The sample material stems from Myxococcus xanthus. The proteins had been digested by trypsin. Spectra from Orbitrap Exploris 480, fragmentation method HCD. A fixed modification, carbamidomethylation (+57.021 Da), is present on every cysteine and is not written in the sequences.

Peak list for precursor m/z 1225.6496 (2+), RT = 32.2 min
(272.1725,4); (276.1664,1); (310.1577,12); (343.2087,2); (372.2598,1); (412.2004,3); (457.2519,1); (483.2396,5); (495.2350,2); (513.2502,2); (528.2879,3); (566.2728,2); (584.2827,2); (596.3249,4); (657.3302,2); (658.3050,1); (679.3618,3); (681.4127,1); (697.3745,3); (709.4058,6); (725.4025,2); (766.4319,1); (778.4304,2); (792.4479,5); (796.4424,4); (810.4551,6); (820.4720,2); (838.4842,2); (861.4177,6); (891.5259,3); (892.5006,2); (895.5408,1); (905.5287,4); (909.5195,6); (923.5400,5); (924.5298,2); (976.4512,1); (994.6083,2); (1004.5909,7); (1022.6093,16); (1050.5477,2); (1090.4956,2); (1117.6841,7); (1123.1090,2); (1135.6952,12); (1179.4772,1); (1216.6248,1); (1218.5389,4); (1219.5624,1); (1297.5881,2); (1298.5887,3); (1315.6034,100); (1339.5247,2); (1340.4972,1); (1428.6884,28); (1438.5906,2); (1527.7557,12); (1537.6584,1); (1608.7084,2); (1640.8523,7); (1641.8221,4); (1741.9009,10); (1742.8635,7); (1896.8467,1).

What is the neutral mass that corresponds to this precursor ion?
Mass (neutral) 2449.285 Da, computed as (m/z − 1.00728) × 2.

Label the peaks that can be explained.
272.17 y2 +PR; 343.21 y3 +A; 457.25 y4 +N; 528.29 y5 +A; 657.33 y6 +E; 861.42 y8 +GF; 976.45 y9 +D; 1090.50 y10 +N; 1218.54 y12 +GA; 1315.60 y13 +P; 658.31 y13²⁺; 1428.69 y14 +I; 1527.76 y15 +V; 1640.85 y16 +L; 1741.90 y17 +T; 709.41 b5; 810.46 b6 +T; 923.54 b7 +L; 1022.61 b8 +V; 1135.70 b9 +I; 1297.59 y13-H2O; 1298.59 y13-NH3; 792.45 b6-H2O; 905.53 b7-H2O; 1004.59 b8-H2O; 1117.68 b9-H2O; 681.41 a5; 895.54 a7; 994.61 a8; 412.20 GK[+226.0776] internal; 483.24 AGK[+226.0776] internal; 495.24 GK[+226.0776]T-H2O internal; 513.25 GK[+226.0776]T internal; 584.28 AGK[+226.0776]T internal; 596.32 IAGK[+226.0776] internal

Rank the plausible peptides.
{"IIAGK[+226.0776]TLVIPGANDGFEANAPR": "90%"}

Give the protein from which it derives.
Peptidoglycan-binding protein LysM (BHS09_02865, A0AAE6KQD1), residues 45 to 66.

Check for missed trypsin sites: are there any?
No.

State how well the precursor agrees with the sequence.
m/z (calc) = 1225.6467; error = +2.4 ppm.

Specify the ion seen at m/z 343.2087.
Ion: y3. m/z: 343.2087. Corresponds to the last 3 residues (APR), charge 1+.